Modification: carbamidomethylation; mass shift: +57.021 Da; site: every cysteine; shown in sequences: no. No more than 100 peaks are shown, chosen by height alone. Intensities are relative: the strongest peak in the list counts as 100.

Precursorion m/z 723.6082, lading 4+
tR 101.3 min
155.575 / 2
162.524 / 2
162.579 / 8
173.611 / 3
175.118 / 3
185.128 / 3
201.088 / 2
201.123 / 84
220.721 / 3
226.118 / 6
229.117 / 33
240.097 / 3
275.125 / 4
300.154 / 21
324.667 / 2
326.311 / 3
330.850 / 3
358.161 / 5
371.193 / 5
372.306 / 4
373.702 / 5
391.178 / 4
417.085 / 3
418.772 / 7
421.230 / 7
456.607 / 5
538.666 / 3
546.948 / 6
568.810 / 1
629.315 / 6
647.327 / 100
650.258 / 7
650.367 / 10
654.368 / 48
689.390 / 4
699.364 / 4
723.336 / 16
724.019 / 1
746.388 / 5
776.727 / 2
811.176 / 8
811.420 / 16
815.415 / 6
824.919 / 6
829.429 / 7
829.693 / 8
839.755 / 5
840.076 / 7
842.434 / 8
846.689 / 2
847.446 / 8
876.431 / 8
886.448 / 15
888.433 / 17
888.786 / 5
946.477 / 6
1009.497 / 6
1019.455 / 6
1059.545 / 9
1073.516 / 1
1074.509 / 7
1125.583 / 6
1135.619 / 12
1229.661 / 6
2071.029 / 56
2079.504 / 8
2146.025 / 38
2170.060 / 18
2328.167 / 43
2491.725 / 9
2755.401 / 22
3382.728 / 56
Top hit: DLEQDGFSKNPFFHGIIAEVPEHHK (prob. 0.90)
Modified residues: none; Elemental formula: C132H191N35O39; Monoisotopic mass: 2890.4038 Da; Bonds covered: 8 of 24; Residues the ladder does not order: D1-L2, Q4-H14, G15-I16, A18-E19, P21-E22, H23-K25
Interpreted peaks: y3 = 421.230 | y5 = 647.327 | y6 = 746.388 | y6++ = 373.702 | y8 = 946.477 | y9 = 1059.545 | y11 = 1229.661 | y23+++ = 888.433 | b2 = 229.117 | b3 = 358.161 | b19 = 2146.025 | b19++ = 1073.516 | y5-H2O = 629.315 | a2 = 201.123 | int(AEV) = 300.154 | int(LEQ) = 371.193 | int(PFFHGI) = 699.364

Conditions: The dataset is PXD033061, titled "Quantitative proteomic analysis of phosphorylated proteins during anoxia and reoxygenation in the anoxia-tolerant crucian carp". Species sampled: Carassius carassius. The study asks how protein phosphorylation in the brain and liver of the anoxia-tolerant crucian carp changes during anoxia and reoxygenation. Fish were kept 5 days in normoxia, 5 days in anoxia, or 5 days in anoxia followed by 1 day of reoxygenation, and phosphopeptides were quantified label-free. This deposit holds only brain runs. Sample details: material: brain; extract: phosphopeptides (TiO2 enrichment). Enzymatic digestion was performed using trypsin. Measured on Q Exactive.